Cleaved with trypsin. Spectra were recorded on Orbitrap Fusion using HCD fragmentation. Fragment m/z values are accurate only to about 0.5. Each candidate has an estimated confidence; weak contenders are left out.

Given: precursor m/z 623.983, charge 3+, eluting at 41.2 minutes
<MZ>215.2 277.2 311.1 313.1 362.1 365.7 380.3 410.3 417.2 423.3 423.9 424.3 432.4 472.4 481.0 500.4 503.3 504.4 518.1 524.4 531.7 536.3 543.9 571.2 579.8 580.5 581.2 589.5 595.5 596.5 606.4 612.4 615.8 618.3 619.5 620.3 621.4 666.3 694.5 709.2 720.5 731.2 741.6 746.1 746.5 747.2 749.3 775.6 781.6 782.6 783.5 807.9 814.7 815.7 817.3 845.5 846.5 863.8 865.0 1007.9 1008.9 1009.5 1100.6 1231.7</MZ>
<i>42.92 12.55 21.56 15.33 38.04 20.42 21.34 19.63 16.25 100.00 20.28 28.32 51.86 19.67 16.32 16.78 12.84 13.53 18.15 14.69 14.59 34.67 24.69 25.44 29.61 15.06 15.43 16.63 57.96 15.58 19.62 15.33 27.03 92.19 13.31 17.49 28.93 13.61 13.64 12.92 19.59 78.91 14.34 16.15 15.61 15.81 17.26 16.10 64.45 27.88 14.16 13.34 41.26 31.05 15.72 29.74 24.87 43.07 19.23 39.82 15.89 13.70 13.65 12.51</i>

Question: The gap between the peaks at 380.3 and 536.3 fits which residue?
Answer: Spacing 156.0 -> arginine (R), residue mass 156.1.

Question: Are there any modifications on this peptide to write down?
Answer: No, there is none to report.

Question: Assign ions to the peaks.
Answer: 432.4 -> y_4 | 595.5 -> y_5 | 694.5 -> y_6 | 781.6 -> y_7 | 1007.9 -> y_9 | 504.4 -> y_9++ | 746.1 -> y_13++ | 814.7 -> y_14++ | 380.3 -> b_3 | 536.3 -> b_4 | 481.0 -> b_8++ | 845.5 -> b_7-H2O | 215.2 -> a_2 | 618.3 -> p-H2O+++ | 596.5 -> y_5 13C | 782.6 -> y_7 13C | 1008.9 -> y_9 13C

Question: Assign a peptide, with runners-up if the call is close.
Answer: ELHRPDDPESVYATLK, probability 99%

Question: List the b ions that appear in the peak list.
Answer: b3, b4 and b8.

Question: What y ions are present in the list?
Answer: y4, y5, y6, y7, y9, y13 and y14.

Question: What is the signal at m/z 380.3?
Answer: Identity of m/z 380.3: b_3 - the first 3 residues (ELH), charge 1+.

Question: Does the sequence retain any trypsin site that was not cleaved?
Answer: It has none.